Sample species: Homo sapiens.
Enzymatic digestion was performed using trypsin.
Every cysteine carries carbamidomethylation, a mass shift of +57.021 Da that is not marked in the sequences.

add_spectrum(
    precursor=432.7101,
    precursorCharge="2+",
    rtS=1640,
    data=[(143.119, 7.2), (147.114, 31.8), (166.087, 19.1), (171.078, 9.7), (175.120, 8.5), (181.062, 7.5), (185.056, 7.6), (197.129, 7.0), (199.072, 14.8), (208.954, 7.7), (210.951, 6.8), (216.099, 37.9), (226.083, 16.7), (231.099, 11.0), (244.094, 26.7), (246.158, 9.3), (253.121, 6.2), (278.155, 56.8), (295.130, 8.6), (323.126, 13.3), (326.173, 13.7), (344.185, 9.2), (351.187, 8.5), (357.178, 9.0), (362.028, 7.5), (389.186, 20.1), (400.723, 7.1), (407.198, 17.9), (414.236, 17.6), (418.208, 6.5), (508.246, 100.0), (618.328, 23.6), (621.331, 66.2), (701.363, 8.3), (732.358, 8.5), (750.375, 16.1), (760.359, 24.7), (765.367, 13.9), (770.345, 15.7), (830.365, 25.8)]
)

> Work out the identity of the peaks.
  147.114 y1
  278.155 y2
  407.198 y3
  508.246 y4
  621.331 y5
  750.375 y6
  244.094 b2
  357.178 b3
  389.186 y3-H2O
  732.358 y6-H2O
  226.083 b2-H2O
  216.099 a2
  231.099 int. TE
  326.173 int. ELT-H2O
  344.185 int. ELT

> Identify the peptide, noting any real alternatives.
  NELTEMK: 0.99